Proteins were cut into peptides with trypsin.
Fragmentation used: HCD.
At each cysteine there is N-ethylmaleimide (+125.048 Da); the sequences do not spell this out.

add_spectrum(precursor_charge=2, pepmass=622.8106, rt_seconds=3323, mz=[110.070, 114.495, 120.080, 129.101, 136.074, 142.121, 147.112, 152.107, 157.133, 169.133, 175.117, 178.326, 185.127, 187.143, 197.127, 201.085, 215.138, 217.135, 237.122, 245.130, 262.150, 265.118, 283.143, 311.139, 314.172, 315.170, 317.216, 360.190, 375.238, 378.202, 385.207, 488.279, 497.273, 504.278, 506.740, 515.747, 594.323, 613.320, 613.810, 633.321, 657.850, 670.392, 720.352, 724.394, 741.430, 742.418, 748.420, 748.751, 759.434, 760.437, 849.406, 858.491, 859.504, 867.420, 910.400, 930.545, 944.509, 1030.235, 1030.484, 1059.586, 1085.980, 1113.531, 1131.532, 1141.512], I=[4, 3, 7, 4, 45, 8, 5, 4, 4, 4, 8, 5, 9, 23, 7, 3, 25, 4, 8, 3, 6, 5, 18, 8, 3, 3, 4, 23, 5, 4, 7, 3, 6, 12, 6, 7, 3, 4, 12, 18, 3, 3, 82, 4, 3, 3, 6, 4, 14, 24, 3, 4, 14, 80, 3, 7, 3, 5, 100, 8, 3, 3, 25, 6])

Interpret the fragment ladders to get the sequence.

Precursor m/z 622.8106, charge 2+, neutral mass 1243.607 Da.

In the y series, reading runs from the C-terminus and begins at water plus a proton (19.018):
y1 175.117: +156.099 = R
y2 262.150: +87.033 = S
y3 375.238: +113.088 = L/I
y4 504.278: +129.040 = E
y5 633.321: +129.043 = E
y6 720.352: +87.031 = S
y7 867.420: +147.068 = F
y8 1030.484: +163.064 = Y
y9 1131.532: +101.048 = T
Difference between MH+ and the last y ion: 113.08 = L/I

b ions in order from the N-terminus, measured from a proton (1.007):
b2 215.138: +214.131 = a mass that would fit L/I + T
b3 378.202: +163.064 = Y

The peptide matched here is LTYFSEELSR; its mass is calculated as 1243.608 Da. Note that the steps do not separate L from I.

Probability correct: 0.99
Marked peaks: 1030.48: y8 | 720.35: y6 | 867.42: y7 | 136.07: immonium Y | 1131.53: y9 | 215.14: b2 | 187.14: a2 | 360.19: b3-H2O | 283.14: int YF-CO | 633.32: y5 | 504.28: y4 | 613.81: p-H2O^2+ | 237.12: int TY-CO | 175.12: y1 | 311.14: int YF | 197.13: b2-H2O | 120.08: immonium F | 515.75: y8^2+ | 262.15: y2 | 506.74: y8-H2O^2+ | 265.12: int TY | 375.24: y3 | 378.20: b3 | 1113.53: y9-H2O | 849.41: y7-H2O